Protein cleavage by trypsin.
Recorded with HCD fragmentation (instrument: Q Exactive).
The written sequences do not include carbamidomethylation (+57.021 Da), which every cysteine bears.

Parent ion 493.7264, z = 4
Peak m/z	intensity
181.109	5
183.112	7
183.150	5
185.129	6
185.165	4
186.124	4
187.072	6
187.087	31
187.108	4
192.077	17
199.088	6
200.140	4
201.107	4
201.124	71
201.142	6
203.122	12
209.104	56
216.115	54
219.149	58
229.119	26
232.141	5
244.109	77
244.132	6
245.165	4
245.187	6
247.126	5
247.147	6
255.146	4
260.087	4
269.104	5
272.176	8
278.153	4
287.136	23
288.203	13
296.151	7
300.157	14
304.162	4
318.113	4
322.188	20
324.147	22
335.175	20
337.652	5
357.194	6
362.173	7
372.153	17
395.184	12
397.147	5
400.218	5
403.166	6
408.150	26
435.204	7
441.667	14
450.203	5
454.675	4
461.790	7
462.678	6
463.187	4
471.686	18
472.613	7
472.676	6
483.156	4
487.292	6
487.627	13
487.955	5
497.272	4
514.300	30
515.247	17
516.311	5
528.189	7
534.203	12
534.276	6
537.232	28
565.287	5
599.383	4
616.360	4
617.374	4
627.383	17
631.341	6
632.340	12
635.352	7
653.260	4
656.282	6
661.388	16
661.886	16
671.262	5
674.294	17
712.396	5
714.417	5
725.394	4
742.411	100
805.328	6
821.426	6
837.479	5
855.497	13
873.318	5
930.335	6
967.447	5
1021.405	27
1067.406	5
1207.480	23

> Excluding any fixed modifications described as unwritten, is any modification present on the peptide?
The answer is no.

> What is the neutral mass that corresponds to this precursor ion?
1970.876 Da. Working: subtract the proton mass 1.00728 from the m/z, then multiply by 4.

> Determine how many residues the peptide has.
17 amino acid residues.

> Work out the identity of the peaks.
ion	m/z
b2-H2O	183.112
b2	201.124
y2	278.153
y3	335.175
y6(2+)	337.652
y7(2+)	403.166
y4	450.203
y5	537.232
y6-H2O	656.282
y6	674.294
y7	805.328
y9	1021.405
y10	1207.480

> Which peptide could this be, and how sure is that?
TVGWIAHWSEMHSDGMK
P(correct): 99%

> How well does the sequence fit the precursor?
Error -0.1 ppm vs. calculated m/z 493.7265.